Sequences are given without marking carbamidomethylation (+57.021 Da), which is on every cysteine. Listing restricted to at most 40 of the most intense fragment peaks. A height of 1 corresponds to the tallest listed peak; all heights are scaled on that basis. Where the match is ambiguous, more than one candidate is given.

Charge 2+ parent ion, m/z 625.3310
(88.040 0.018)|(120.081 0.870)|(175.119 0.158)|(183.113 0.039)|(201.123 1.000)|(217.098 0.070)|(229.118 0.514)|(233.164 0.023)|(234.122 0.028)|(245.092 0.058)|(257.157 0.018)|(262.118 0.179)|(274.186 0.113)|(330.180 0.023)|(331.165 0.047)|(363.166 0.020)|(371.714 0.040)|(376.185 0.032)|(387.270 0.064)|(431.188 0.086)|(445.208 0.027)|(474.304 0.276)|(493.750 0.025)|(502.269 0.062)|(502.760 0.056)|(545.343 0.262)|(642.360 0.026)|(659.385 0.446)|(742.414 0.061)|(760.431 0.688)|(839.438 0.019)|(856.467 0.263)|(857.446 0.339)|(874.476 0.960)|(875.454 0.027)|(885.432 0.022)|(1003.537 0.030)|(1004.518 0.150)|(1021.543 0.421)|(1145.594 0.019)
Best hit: DLFNTNASIVR (confidence 99%)
PTMs: none
Formula: C54H88N16O18
Calculated monoisotopic mass: 1248.6463 Da
Share of listed intensity explained: 94%
Bonds covered: 9 of 10
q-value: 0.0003
Termini: one end was not made by the enzyme
Identified fragments: {"88.04": "a1", "120.08": "imm. F", "175.12": "y1", "201.12": "a2", "229.12": "b2", "234.12": "int FN-CO", "257.16": "y2-NH3", "262.12": "int FN", "274.19": "y2", "363.17": "int FNT", "371.71": "y7-H2O 2+", "376.19": "b3", "387.27": "y3", "474.30": "y4", "502.27": "y9-H2O 2+", "502.76": "y9-NH3 2+", "545.34": "y5", "642.36": "y6-NH3", "659.39": "y6", "742.41": "y7-H2O", "760.43": "y7", "856.47": "y8-H2O", "857.45": "y8-NH3", "874.48": "y8", "1003.54": "y9-H2O", "1004.52": "y9-NH3", "1021.54": "y9"}

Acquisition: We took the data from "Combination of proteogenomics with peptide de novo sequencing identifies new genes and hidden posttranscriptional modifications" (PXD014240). The analysed material came from Sordaria macrospora. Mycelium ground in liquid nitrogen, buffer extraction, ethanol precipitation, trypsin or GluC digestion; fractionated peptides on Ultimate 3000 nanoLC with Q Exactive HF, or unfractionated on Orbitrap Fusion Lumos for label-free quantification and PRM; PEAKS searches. The protease used was trypsin.